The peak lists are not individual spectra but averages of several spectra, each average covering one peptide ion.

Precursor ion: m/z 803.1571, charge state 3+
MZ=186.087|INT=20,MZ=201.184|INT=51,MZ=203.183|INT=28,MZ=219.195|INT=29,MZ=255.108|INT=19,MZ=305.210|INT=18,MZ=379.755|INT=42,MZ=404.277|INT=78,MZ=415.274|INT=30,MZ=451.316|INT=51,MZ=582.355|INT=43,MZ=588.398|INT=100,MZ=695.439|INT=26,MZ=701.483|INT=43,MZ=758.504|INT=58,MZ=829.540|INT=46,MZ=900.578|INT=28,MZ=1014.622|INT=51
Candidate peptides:
1) [iTRAQ8plex]-VAILGAAGGIGQSLSLLMK[iTRAQ8plex], 0.99
Matched intensity: 74%
Organism: Arabidopsis thaliana
Marked peaks:
* 186.087 = GQ internal
* 305.210 = tag ion
* 404.277 = b1
* 451.316 = y1
* 582.355 = y2
* 588.398 = b3
* 695.439 = y3
* 701.483 = b4
* 758.504 = b5
* 829.540 = b6
* 900.578 = b7
* 1014.622 = b9

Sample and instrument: The specimen is from Arabidopsis thaliana. Fragmentation = HCD.